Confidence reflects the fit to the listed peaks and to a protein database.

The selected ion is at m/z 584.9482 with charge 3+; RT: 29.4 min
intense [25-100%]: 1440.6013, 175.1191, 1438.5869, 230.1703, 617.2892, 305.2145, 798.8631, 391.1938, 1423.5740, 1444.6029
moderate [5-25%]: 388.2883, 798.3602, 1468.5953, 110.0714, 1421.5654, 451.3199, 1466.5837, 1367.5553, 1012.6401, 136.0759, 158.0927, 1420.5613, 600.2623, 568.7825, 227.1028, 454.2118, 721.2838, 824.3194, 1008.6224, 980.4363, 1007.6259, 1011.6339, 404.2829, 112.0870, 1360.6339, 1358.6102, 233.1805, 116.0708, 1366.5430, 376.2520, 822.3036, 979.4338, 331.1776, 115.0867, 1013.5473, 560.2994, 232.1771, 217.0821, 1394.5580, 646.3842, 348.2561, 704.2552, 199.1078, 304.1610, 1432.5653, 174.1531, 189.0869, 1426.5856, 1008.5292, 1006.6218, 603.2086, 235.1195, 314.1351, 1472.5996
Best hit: (tmtpro)-C(mmts)C(mmts)TK(tmtpro)PESER
Assignment confidence: 99%
Close rivals: none found
Elemental formula: C58[13C]14H123N15[15N]4O22S4
Bond coverage: 7 of 8
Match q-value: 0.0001
Organism: Bos taurus
Residues the ladder does not order: P5-E6
Matched peaks:
175.1191 → y1
304.1610 → y2
391.1938 → y3
617.2892 → y5
454.2118 → b1
603.2086 → b2
704.2552 → b3
568.7825 → b4 2+
158.0927 → y1-NH3
600.2623 → y5-NH3
314.1351 → int(PES)
112.0870 → R-NH3 immonium
305.2145 → whole tag

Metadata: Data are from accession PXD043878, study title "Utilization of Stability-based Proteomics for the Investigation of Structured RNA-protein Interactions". Source species: Homo sapiens. Sample details: strain: LNCaP; material: nuclear lysate. Digested with trypsin. The fragmentation method was HCD, and the measurements were made on Orbitrap Exploris 480.